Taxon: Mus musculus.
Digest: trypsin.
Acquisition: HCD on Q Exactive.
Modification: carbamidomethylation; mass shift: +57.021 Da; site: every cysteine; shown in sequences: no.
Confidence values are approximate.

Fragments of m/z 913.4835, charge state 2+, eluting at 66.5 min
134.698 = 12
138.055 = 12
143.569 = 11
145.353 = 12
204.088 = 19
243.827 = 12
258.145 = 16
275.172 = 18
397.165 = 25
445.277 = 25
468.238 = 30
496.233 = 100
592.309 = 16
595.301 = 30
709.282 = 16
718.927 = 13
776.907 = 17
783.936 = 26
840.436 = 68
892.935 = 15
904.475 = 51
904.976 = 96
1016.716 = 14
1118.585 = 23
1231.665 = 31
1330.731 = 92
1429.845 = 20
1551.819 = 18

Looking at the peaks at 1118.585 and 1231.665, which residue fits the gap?
Difference 113.080, in line with leucine or isoleucine (L/I) (residue mass 113.084).

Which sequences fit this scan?
MGAHVVLTARSEEGLQK
Confidence in the match: confident, 99%

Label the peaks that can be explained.
b5 = 496.23; prec-NH3²⁺ = 904.98; y12 = 1330.73; b16²⁺ = 840.44; prec-H2O²⁺ = 904.48; y11 = 1231.67; a5 = 468.24; b6 = 595.30; y14²⁺ = 783.94; y4 = 445.28; b4 = 397.17; y10 = 1118.59; b15 = 1551.82; y2 = 275.17; y2-NH3 = 258.15

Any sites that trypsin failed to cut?
Yes: after R10 (1 in all).

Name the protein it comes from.
11-beta-hydroxysteroid dehydrogenase 1 (Hsd11b1, P50172), residues 57 to 73.